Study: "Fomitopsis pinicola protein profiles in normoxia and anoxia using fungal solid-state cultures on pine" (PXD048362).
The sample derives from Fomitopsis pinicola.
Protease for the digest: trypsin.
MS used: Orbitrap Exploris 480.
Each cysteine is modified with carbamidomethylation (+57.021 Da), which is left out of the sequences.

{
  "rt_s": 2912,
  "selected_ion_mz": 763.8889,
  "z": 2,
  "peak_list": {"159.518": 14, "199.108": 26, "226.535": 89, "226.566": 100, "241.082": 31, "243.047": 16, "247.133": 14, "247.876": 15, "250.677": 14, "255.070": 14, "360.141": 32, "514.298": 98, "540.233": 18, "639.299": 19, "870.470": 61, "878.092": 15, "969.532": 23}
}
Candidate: (+42.01)-SETPTVGEAVPAAQK
Chance of being right: 90%
Elemental formula: C65H107N17O25 | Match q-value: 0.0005 | From protein: Oxysterol-binding protein (FOMPIDRAFT_1026138, S8DM82) | Protein positions: 2-16 | Neutral mass: 1525.763 Da | Residues the ladder does not order: S1-T3, P4-T5, G7-V10, P11-K15
Marked peaks: y5 = 514.298, y9 = 870.470, y10 = 969.532, b3 = 360.141, b2-H2O = 241.082, b5-H2O = 540.233, b6-H2O = 639.299, int. TP = 199.108